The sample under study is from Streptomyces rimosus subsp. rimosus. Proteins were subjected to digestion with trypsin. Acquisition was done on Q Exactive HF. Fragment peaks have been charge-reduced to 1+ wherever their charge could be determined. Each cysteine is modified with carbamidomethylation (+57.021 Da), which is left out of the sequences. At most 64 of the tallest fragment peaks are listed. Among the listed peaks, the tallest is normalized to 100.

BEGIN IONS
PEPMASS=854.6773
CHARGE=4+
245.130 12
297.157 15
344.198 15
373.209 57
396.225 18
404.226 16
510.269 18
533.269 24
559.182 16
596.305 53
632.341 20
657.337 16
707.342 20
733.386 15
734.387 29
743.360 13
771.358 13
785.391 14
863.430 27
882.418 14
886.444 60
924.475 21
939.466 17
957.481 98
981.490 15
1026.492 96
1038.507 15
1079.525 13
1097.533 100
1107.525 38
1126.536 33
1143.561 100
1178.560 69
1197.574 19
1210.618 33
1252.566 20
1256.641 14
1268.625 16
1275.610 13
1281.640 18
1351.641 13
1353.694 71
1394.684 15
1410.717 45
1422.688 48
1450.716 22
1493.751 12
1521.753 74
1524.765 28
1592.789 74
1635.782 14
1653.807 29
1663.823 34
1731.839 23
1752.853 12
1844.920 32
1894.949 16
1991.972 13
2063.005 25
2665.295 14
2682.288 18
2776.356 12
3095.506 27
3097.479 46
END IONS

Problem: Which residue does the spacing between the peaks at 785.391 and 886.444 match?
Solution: The gap equals 101.053 and corresponds to threonine (T), which has a residue mass of 101.048.

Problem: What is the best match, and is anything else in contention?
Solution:
- APQVTWATHGEPFVAAVENGPLWATQFHPEK: almost certain

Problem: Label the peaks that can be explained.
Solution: 245.130 [PF internal] | 297.157 [b3] | 344.198 [PFV internal] | 373.209 [y3] | 396.225 [b4] | 510.269 [y4] | 657.337 [y5] | 785.391 [y6] | 886.444 [y7] | 939.466 [y8-H2O] | 957.481 [y8] | 1126.536 [y9-NH3] | 1143.561 [y9] | 1178.560 [b11] | 1256.641 [y10] | 1275.610 [b12] | 1353.694 [y11] | 1394.684 [a13] | 1410.717 [y12] | 1422.688 [b13] | 1493.751 [a14] | 1521.753 [b14] | 1524.765 [y13] | 1592.789 [b15] | 1635.782 [y14-H2O] | 1653.807 [y14] | 1663.823 [b16] | 1894.949 [y17] | 2063.005 [b20]

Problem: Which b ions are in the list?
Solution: b3, b4, b11, b12, b13, b14, b15, b16 and b20.

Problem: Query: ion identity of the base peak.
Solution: At m/z 1143.561: y9, corresponding to the last 9 residues (WATQFHPEK), charge 1+.